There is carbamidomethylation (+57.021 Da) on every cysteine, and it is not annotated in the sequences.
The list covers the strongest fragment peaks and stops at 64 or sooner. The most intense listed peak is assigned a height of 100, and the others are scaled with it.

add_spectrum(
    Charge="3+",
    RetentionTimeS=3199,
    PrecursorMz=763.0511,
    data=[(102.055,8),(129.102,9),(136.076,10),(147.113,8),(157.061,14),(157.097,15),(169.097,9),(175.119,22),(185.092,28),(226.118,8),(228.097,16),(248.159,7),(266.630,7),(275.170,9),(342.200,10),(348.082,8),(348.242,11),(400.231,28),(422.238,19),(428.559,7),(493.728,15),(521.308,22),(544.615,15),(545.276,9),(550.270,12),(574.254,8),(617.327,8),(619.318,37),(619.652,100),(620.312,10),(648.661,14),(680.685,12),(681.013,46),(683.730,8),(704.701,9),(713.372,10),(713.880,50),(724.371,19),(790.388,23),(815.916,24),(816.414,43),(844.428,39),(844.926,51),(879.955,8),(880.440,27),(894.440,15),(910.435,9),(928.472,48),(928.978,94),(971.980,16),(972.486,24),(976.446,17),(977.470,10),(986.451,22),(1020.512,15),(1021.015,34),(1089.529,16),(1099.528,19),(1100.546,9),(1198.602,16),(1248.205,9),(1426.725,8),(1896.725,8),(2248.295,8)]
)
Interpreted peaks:
| m/z | ion |
|---|---|
| 147.11 | y1 |
| 790.39 | y7 |
| 976.45 | y9 |
| 1089.53 | y10 |
| 545.28 | y10^2 |
| 986.45 | b9 |
| 493.73 | b9^2 |
| 1099.53 | b10 |
| 550.27 | b10^2 |
| 1198.60 | b11 |
| 1426.73 | b13 |
| 129.10 | y1-H2O |
| 102.06 | imm. E |
Top candidate: RPSSIENSDLVLDAPSSEDKK
Chance of being right: 0.90
Modified residues: none
Chemical formula: C95H159N27O38
Precursor error: -1.1 ppm
Cleavages seen: 7 of 20
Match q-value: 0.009
Residues the ladder does not order: R1-D9, P15-K20

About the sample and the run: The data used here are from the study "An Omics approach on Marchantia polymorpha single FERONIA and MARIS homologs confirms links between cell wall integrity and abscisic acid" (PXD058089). The sample derives from Marchantia polymorpha. Sample conditions: run type: fraction series; material: thallus with rhizoids; pooled conditions: Tak-1, Tak-2, Mpfer-1, Mpmri-1; extract: strong cation exchange fractionation; fraction: SCX fraction 7. Digestion was done with trypsin. The fragmentation method was HCD, and the measurements were made on Q Exactive Plus.